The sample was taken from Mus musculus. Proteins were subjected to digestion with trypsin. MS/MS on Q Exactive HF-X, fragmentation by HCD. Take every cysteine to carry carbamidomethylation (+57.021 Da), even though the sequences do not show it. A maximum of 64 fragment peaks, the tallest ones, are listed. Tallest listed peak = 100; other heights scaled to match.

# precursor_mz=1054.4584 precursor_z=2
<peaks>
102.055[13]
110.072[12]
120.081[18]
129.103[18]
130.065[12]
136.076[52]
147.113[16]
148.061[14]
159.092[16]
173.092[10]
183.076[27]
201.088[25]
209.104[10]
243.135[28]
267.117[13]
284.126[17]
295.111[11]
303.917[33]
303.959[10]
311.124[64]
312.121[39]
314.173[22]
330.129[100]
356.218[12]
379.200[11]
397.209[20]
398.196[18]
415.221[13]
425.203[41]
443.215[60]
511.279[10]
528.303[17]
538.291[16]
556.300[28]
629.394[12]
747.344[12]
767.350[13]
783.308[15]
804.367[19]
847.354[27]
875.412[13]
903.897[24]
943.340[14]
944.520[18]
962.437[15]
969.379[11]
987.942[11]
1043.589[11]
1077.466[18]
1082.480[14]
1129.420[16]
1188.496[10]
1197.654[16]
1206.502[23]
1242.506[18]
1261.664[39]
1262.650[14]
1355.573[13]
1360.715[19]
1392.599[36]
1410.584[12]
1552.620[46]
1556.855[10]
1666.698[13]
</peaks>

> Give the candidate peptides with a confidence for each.
- EAELLCWEDSAGHWLYE - 0.99

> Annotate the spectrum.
{"a1": 102.06, "imm H": 110.07, "imm Y": 136.08, "y1": 148.06, "imm W": 159.09, "a2": 173.09, "b2-H2O": 183.08, "b2": 201.09, "internal-EL": 243.14, "y2": 311.12, "b3-H2O": 312.12, "internal-AEL": 314.17, "b3": 330.13, "internal-ELL": 356.22, "a4": 415.22, "b4-H2O": 425.20, "b4": 443.22, "a5": 528.30, "b5-H2O": 538.29, "b5": 556.30, "y5": 747.34, "y6": 804.37, "y7": 875.41, "y8": 962.44, "y9": 1077.47, "y10-H2O": 1188.50, "y10": 1206.50, "y11": 1392.60, "y12": 1552.62, "b14-H2O": 1666.70}
Likely co-fragmented peptide: YMNSGPVVAM[Oxidation]VWEGLNVVK/2 at m/z 1055.03, with y1 147.11, b2 295.11, y8 944.52, y9 1043.59, y11 1261.66, y14 1556.86